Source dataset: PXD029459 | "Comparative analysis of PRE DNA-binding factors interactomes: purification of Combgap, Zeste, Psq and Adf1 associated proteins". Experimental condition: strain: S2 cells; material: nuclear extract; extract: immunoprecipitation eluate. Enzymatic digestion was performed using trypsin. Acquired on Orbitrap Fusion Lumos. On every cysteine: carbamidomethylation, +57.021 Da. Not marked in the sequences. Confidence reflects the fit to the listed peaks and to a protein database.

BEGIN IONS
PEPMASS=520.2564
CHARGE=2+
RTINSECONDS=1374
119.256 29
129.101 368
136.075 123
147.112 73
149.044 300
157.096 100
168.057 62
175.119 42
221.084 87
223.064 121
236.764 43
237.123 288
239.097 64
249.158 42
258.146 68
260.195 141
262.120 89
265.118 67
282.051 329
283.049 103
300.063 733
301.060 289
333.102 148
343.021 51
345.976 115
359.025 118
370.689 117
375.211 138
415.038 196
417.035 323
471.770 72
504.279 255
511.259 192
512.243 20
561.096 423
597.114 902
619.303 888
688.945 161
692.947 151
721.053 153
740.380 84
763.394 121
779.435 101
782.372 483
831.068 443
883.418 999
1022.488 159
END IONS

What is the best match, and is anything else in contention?
GVTYDEVTR
Match probability: 98%

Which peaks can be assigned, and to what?
129.101 (a2), 136.075 (immonium Y), 157.096 (b2), 175.119 (y1), 258.146 (b3), 504.279 (y4), 511.259 (parent-H2O^2), 619.303 (y5), 782.372 (y6), 883.418 (y7)

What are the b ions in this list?
b2 and b3.